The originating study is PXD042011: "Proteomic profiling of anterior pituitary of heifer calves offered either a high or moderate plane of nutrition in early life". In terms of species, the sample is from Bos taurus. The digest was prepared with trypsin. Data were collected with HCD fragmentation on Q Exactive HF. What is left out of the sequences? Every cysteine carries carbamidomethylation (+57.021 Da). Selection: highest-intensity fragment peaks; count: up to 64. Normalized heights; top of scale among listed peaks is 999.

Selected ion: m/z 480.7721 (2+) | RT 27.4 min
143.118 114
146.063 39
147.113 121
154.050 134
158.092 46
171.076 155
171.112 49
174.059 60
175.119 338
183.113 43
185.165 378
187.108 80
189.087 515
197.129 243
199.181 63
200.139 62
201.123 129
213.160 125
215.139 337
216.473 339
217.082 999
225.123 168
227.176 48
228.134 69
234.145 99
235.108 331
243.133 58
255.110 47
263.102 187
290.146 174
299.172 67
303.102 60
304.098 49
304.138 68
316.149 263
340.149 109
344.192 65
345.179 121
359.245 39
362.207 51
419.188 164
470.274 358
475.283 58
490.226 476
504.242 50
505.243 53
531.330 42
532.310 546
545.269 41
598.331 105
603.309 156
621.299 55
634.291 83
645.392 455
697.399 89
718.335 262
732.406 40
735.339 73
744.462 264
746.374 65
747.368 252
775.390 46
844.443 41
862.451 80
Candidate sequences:
- SEVLGIQSK: 0.99
Mods: none | Molecular formula: C41H73N11O15 | Calculated mass: 959.5288 Da | Error: +0.9 ppm | Backbone bonds with an ion: 7 of 8 | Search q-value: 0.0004 | Protein: Synaptobrevin homolog YKT6 (YKT6, Q3T000) | Residues: 174-182 | Observed mass: 959.530 Da | Order taken from the database: S1-E2
Annotation: 147.113 y1 +K, 234.145 y2 +S, 362.207 y3 +Q, 475.283 y4 +I, 532.310 y5 +G, 645.392 y6 +L, 744.462 y7 +V, 217.082 b2 +SE, 316.149 b3 +V, 344.192 y3-H2O, 345.179 y3-NH3, 189.087 a2, 299.172 internal-GIQ